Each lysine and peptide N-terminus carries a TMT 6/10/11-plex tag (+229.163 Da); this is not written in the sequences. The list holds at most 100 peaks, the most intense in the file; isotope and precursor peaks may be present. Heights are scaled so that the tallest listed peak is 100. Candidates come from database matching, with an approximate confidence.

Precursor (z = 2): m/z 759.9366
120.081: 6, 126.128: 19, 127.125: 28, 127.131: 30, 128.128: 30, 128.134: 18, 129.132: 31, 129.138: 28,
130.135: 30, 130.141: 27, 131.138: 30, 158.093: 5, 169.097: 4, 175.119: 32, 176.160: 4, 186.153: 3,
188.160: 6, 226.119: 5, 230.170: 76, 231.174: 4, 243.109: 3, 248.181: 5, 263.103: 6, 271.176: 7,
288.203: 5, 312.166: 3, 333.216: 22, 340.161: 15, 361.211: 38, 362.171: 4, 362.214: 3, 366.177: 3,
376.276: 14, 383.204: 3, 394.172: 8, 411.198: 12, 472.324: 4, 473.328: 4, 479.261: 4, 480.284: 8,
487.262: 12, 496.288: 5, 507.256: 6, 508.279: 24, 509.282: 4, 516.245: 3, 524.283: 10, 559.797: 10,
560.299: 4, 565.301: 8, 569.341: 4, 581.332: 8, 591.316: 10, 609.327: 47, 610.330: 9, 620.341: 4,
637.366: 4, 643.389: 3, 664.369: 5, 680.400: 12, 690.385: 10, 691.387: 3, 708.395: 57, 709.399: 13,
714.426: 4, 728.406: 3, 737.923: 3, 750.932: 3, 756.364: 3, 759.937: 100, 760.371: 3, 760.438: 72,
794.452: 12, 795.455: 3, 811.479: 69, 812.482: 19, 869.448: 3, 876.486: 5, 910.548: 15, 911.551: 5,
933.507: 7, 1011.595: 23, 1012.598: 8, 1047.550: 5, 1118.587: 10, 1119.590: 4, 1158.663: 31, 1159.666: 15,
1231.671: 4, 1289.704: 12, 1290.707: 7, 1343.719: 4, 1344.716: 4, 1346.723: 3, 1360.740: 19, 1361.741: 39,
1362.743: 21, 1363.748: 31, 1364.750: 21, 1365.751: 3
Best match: MFTVPAGNALIR (prob. 0.99)
Molecular formula: C66[13C]4H116N17[15N]O17S
Protein match: UDP-glucuronosyltransferase (Ugt36E1, Q9VJ45)
Protein positions: 213-224
Organism: Drosophila melanogaster
Fragment matches:
F immonium 120.081
reporter 126.128
reporter 127.125
reporter 127.131
reporter 128.128
reporter 128.134
reporter 129.132
reporter 129.138
reporter 130.135
reporter 130.141
reporter 131.138
y1-NH3 158.093
int. PA 169.097
y1 175.119
int. PAG 226.119
intact tag 230.170
intact tag M+1 231.174
int. AGN 243.109
y2-NH3 271.176
y2 288.203
a1 333.216
int. PAGN 340.161
b1 361.211
b1 M+1 362.214
int. PAGNA 411.198
y4 472.324
a2 480.284
b2 508.279
b2 M+1 509.282
int. PAGNAL 524.283
y5-NH3 569.341
a3 581.332
b3-H2O 591.316
b3 609.327
b3 M+1 610.330
y6 643.389
a4 680.400
b4-H2O 690.385
b4-H2O M+1 691.387
b4 708.395
b4 M+1 709.399
y7 714.426
prec-H2O++ 750.932
prec++ 759.937
prec++ M+1 760.438
y8-NH3 794.452
y8-NH3 M+1 795.455
y8 811.479
y8 M+1 812.482
b6 876.486
y9 910.548
y9 M+1 911.551
b7 933.507
y10 1011.595
y10 M+1 1012.598
b8 1047.550
b9 1118.587
b9 M+1 1119.590
y11 1158.663
y11 M+1 1159.666
b10 1231.671

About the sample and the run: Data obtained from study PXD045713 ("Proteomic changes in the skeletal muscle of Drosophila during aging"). The sample comes from Drosophila melanogaster. Digestion: trypsin. The instrument in this experiment was Orbitrap Fusion; ions were fragmented by HCD.